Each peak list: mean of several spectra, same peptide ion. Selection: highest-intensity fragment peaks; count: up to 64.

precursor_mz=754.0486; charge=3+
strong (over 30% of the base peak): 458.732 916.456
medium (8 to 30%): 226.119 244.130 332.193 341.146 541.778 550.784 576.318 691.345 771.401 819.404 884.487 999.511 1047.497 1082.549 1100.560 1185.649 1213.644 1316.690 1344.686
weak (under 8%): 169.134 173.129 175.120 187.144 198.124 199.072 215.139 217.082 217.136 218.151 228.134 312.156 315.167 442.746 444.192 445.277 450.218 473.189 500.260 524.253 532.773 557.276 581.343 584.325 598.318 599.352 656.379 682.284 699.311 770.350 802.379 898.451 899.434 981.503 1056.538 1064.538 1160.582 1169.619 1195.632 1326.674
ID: ERLSLGDLDTLMPQDMINAK
Conf.: near certain
Other contenders: none found
PTMs: none | Backbone bonds with an ion: 14 of 19 | Protein match: DNA-directed RNA polymerase subunit beta (rpoB, P0A8V2) | Protein positions: 477-496 | Residues the ladder does not order: E1-L5, A19-K20
Annotated peaks: 218.151 = y2; 332.193 = y3; 445.277 = y4; 576.318 = y5; 691.345 = y6; 819.404 = y7; 916.456 = y8; 458.732 = y8^2; 1047.497 = y9; 524.253 = y9^2; 1160.582 = y10; 599.352 = b5; 656.379 = b6; 771.401 = b7; 884.487 = b8; 442.746 = b8^2; 999.511 = b9; 500.260 = b9^2; 1100.560 = b10; 550.784 = b10^2; 1213.644 = b11; 1344.686 = b12; 315.167 = y3-NH3; 802.379 = y7-NH3; 898.451 = y8-H2O; 899.434 = y8-NH3; 450.218 = y8-NH3^2; 581.343 = b5-H2O; 981.503 = b9-H2O; 1082.549 = b10-H2O; 541.778 = b10-H2O^2; 1195.632 = b11-H2O; 598.318 = b11-H2O^2; 1326.674 = b12-H2O; 1185.649 = a11; 1316.690 = a12; 187.144 = int. TL-CO; 198.124 = int. PQ-CO; 199.072 = int. DT-H2O; 215.139 = int. TL; 217.082 = int. DT; 226.119 = int. PQ; 228.134 = int. IN; 341.146 = int. PQD; 699.311 = int. PQDMIN

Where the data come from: The sample is from Escherichia coli. Fragmentation method: HCD.